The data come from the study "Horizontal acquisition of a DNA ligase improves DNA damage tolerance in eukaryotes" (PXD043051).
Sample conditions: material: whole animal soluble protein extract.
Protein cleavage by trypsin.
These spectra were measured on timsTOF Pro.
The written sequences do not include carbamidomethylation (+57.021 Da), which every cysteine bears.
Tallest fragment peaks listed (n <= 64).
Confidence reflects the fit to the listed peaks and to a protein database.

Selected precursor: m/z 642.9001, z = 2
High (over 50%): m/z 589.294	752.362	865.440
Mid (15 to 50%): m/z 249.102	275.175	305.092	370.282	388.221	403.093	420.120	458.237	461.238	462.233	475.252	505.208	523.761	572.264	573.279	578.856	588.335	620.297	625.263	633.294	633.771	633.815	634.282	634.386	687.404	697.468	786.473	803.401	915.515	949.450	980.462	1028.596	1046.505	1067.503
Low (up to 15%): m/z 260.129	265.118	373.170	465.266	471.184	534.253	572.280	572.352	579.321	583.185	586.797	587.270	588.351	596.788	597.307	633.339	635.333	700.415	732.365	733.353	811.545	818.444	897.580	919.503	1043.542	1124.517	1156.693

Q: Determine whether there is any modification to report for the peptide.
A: No modifications to list.

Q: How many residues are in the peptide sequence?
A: 12 residues.

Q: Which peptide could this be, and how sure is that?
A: KKLEVVISPGSK
Probability correct: 99%

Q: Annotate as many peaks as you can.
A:
  388.221 y(4)
  475.252 y(5)
  588.335 y(6)
  687.404 y(7)
  786.473 y(8)
  915.515 y(9)
  1028.596 y(10)
  1156.693 y(11)
  578.856 y(11)(2+)
  370.282 b(3)
  697.468 b(6)
  897.580 b(8)
  634.386 prec-NH3(2+)

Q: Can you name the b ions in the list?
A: b3, b6 and b8.

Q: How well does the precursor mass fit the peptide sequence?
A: theoretical_mz=642.8979; error=+3.4 ppm.